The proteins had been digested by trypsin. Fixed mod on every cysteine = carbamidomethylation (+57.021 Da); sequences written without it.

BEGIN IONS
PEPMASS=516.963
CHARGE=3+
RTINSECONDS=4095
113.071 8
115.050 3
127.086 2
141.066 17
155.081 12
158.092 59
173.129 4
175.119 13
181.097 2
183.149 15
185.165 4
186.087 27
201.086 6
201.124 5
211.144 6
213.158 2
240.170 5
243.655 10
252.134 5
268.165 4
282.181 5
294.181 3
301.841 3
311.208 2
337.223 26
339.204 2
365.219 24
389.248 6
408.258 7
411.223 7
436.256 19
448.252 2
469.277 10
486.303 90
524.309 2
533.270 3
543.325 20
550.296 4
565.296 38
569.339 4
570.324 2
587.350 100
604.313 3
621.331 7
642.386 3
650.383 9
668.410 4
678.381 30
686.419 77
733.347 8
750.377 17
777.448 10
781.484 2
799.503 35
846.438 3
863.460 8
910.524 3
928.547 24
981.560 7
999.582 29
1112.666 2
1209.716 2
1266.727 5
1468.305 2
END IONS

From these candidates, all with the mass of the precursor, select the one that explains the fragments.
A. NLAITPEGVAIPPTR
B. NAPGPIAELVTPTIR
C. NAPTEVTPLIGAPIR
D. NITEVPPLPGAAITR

B, which is NAPGPIAELVTPTIR.

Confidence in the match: 0.99
Ion assignments: 127.086 (int. PG-CO), 155.081 (int. PG), 158.092 (a2), 173.129 (int. VT-CO), 175.119 (y1), 183.149 (int. PI-CO), 185.165 (int. LV-CO), 186.087 (b2), 201.086 (int. AE), 201.124 (int. VT), 211.144 (int. PI), 213.158 (int. LV), 243.655 (y4 2+), 252.134 (int. PGP), 268.165 (int. GPI), 282.181 (int. PIA), 294.181 (y5 2+), 339.204 (int. GPIA), 365.219 (int. PGPI), 389.248 (y3), 411.223 (int. PIAE), 436.256 (int. PGPIA), 469.277 (y4-NH3), 486.303 (y4), 524.309 (int. PIAEL), 533.270 (b6-NH3), 550.296 (b6), 565.296 (int. PGPIAE), 569.339 (y5-H2O), 570.324 (y5-NH3), 587.350 (y5), 604.313 (b7-NH3), 621.331 (b7), 668.410 (y6-H2O), 686.419 (y6), 733.347 (b8-NH3), 750.377 (b8), 799.503 (y7), 846.438 (b9-NH3), 863.460 (b9), 928.547 (y8), 999.582 (y9), 1112.666 (y10), 1209.716 (y11)